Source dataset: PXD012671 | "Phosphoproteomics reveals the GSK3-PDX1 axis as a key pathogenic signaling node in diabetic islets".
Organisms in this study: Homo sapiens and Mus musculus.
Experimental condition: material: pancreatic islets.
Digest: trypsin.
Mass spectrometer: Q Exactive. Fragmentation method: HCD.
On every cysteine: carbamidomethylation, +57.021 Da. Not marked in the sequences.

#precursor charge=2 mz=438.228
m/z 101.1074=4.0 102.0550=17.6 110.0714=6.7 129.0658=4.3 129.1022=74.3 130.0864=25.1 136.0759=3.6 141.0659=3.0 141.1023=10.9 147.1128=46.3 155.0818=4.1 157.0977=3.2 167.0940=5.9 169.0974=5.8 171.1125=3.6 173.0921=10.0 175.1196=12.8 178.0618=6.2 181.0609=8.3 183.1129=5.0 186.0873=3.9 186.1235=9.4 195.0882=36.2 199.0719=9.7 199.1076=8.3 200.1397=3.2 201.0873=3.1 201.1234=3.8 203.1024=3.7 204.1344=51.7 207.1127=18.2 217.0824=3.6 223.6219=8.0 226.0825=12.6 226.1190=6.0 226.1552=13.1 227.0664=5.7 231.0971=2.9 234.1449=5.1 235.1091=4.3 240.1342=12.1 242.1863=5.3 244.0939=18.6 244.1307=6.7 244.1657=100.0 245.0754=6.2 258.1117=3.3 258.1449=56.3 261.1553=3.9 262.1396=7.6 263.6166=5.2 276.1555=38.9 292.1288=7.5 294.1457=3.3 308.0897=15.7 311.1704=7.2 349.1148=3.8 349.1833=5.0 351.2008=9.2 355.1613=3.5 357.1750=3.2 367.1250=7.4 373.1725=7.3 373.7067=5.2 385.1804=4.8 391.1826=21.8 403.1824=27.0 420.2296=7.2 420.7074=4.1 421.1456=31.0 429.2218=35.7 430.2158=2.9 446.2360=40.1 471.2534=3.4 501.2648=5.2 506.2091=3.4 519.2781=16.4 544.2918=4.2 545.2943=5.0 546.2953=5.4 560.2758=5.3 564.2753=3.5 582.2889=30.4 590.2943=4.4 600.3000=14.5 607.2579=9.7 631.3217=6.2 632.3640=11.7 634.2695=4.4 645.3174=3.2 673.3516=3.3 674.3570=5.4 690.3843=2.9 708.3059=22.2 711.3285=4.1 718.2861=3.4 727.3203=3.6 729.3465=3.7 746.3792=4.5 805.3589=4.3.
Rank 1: ENIKDEK
Reliability: very strong, 99%
Elemental formula: C36H62N10O15
Theoretical neutral mass: 874.4396 Da
Explained intensity: 39%
Backbone bonds with an ion: 6 of 6
Residues whose order the peaks leave open: none
Peak assignments:
101.11,imm K
102.06,a1
129.10,y1-H2O
130.09,y1-NH3
147.11,y1
226.08,b2-H2O
227.07,b2-NH3
244.09,b2
258.14,y2-H2O
276.16,y2
357.18,b3
373.17,y3-H2O
373.71,y6++
391.18,y3
429.22,p-H2O++
471.25,internal NIKD
501.26,y4-H2O
519.28,y4
582.29,b5-H2O
600.30,b5
632.36,y5
711.33,b6-H2O
729.35,b6